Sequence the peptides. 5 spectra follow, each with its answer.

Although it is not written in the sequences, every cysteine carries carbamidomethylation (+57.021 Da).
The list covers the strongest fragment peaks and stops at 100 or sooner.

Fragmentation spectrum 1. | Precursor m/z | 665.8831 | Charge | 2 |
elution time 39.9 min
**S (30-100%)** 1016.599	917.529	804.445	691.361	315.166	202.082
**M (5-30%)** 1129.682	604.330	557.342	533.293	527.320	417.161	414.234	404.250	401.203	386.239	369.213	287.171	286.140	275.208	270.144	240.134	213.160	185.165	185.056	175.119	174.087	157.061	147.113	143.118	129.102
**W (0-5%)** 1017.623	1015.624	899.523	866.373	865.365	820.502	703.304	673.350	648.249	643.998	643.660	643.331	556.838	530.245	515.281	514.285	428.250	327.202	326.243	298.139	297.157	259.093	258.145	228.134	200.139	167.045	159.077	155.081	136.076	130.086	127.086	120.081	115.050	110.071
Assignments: y1 147.113; y2 275.208; y3 404.250; y4 533.293; y5 604.330; y6 691.361; y7 804.445; y8 917.529; y9 1016.599; y10 1129.682; b2 202.082; b3 315.166; b4 414.234; b5 527.320; y1-H2O 129.102; y1-NH3 130.086; y3-H2O 386.239; y4-H2O 515.281; y6-H2O 673.350; y8-H2O 899.523; b2-NH3 185.056; b3-H2O 297.157; b3-NH3 298.139; a2 174.087; a3 287.171; internal-SA 159.077; internal-IV-CO 185.165; internal-NI-CO 200.139; internal-IV 213.160; internal-NI 228.134; internal-EK-H2O 240.134; internal-EK 258.145; internal-EE 259.093; internal-IVL 326.243; internal-NIV 327.202; internal-LSAE 401.203; internal-SAEE 417.161
Top candidate: SNIVLLSAEEKK - 0.99
Mods: none | Formula: C58H103N15O20 | Mass error: +1.0 ppm | Bonds covered: 10 of 11 | Protein's organism: Homo sapiens | Measured neutral mass: 1329.752 Da

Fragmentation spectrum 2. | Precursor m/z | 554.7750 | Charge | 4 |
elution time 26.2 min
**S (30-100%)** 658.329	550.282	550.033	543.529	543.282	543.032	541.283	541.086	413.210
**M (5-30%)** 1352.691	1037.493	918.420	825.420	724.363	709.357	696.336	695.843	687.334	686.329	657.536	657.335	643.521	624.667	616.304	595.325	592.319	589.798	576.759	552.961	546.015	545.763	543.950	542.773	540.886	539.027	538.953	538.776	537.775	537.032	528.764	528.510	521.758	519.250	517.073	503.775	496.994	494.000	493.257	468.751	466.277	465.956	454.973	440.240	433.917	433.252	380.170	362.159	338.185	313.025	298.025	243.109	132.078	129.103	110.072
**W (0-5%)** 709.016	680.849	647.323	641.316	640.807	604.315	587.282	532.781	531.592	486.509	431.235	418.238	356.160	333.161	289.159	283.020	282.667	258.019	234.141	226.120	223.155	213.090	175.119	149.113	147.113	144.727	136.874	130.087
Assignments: y1 147.113; y3 466.277; y4 595.325; y5 724.363; y6 825.420; y6++ 413.210; y8 1037.493; y8++ 519.250; y9++ 576.759; y10++ 640.807; y16+++ 658.329; y16++++ 494.000; b2 243.109; b3 380.170; b4 493.257; b5 592.319; b10++ 589.798; b12++ 695.843; y1-H2O 129.103; y1-NH3 130.087; y4-H2O++ 289.159; y11-NH3++ 696.336; b3-H2O 362.159; b12-NH3++ 687.334; imm H 110.072
Top candidate: NQHLVSQQKDPDTEEYRK isolated at M+1 - 0.90
Mods: none | Formula: C93H147N29O34 | Bonds covered: 12 of 17 | Protein's organism: Homo sapiens | Measured neutral mass: 2215.071 Da (M+1 peak)

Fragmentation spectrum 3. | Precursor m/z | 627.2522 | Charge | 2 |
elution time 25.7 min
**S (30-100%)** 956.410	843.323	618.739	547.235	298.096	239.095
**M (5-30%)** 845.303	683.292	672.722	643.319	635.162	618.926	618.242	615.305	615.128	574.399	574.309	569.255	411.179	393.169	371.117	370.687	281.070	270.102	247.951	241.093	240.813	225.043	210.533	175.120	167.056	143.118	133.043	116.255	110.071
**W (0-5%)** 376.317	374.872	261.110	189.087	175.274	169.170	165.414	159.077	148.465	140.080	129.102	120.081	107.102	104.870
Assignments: y1 175.120; y4 569.255; y5 683.292; y6 843.323; y7 956.410; y8++ 547.235; b2 298.096; b3 411.179; b3-H2O 393.169; a1 133.043; a2 270.102; p-H2O++ 618.242; p-NH3++ 618.739; imm H 110.071
Top candidate: CHLCNYACR - 0.99
Mods: only the fixed ones | Formula: C49H76N18O15S3 | Mass error: -0.1 ppm | Bonds covered: 6 of 8 | Protein's organism: Homo sapiens | Measured neutral mass: 1252.490 Da

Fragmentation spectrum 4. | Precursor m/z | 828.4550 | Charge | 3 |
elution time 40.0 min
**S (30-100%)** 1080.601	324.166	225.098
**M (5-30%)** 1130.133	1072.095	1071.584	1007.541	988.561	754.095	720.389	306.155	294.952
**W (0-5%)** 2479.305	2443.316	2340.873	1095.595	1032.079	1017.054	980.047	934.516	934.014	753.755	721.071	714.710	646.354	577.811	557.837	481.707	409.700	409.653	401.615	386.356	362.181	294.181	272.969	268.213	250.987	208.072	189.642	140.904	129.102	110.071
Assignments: y2 294.181; y6 720.389; y17++ 988.561; y18++ 1032.079; y19++ 1080.601; y20++ 1130.133; y20+++ 753.755; b2 225.098; b3 324.166; b20++ 1095.595; y1-H2O 129.102; y17-NH3++ 980.047; y19-H2O++ 1071.584; y19-NH3++ 1072.095; b3-H2O 306.155; imm H 110.071; y20+++ 13C 754.095
Top candidate: SHVPSPHQALVTRPQKPSLEFK - 0.90
Mods: none | Formula: C112H179N33O31 | Mass error: -0.5 ppm | Bonds covered: 6 of 21 | Protein's organism: Homo sapiens | Measured neutral mass: 2482.343 Da

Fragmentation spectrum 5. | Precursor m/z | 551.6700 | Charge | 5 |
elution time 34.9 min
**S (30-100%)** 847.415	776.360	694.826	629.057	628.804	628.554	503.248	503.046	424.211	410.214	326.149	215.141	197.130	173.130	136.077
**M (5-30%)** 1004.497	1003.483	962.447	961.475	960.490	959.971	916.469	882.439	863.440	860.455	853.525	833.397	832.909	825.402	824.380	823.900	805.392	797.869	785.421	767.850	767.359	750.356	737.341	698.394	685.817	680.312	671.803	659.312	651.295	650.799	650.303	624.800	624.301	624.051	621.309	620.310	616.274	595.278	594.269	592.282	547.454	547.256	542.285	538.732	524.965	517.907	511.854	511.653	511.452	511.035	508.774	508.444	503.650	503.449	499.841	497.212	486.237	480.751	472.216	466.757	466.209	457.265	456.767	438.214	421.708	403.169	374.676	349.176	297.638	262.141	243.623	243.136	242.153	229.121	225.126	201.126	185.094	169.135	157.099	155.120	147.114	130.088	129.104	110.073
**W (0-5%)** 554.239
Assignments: y1 147.114; y2 262.141; y3 349.176; y4 486.237; y4++ 243.623; y6 680.312; y7 737.341; y8 824.380; y10++ 538.732; y11++ 595.278; y12++ 659.312; y13++ 694.826; y14++ 776.360; y14+++ 517.907; y15++ 832.909; y16++ 882.439; y23+++ 805.392; y24^5 503.046; y1-H2O 129.104; y1-NH3 130.088; y9-H2O++ 472.216; y12-H2O++ 650.303; y12-NH3++ 650.799; y13-H2O++ 685.817; y14-H2O++ 767.359; y14-NH3++ 767.850; y15-H2O++ 823.900; b4-H2O 410.214; internal-PSGSH 466.209; internal-PSGSHQ 594.269; imm H 110.073; imm Y 136.077; y24^5 13C 503.248; y24^5 13C2 503.449; y24^5 13C3 503.650; y12-NH3++ 13C 651.295
Top candidate: [+43.0058]-SLPSGSHQGPVIYAQLDHSGGHHSDK - 0.99
Mods: carbamylation on the N-terminus | Formula: C117H176N38O40 | Mass error: +8.3 ppm | Bonds covered: 16 of 25 | Protein's organism: Homo sapiens | Measured neutral mass: 2753.314 Da

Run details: Organism: Homo sapiens. Protease for the digest: trypsin. The data were collected using HCD fragmentation.